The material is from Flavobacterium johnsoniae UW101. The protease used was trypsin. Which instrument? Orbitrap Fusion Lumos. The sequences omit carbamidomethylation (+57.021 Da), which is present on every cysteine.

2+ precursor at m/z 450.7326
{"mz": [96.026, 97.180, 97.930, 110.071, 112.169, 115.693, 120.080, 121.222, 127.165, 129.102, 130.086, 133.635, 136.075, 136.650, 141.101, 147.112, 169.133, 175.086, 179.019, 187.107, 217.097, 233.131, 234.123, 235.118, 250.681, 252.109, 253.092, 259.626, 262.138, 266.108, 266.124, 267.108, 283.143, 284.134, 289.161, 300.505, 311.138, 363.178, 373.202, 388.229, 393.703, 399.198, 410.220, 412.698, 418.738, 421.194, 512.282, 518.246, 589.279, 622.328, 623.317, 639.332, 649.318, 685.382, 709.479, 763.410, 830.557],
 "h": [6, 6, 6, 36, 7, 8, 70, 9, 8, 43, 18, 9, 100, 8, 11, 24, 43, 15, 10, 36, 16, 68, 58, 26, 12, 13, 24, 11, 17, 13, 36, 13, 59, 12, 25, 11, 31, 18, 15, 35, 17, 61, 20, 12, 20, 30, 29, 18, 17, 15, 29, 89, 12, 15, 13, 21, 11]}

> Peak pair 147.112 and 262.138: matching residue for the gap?
The gap equals 115.026 and corresponds to aspartate (D), which has a residue mass of 115.027.

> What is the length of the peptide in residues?
7 residues.

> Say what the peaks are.
147.112 [y1 +K], 262.138 [y2 +D], 399.198 [y3 +H], 512.282 [y4 +L], 639.332 [b5], 129.102 [y1-H2O], 130.086 [y1-NH3], 622.328 [y5-H2O], 623.317 [y5-NH3], 233.131 [a2], 110.071 [imm H]

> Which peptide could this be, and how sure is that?
M(+15.99)IQLHDK - highly likely, 95%

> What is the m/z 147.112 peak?
m/z 147.112 is assigned as y1, that is, the last residue (K), charge 1+.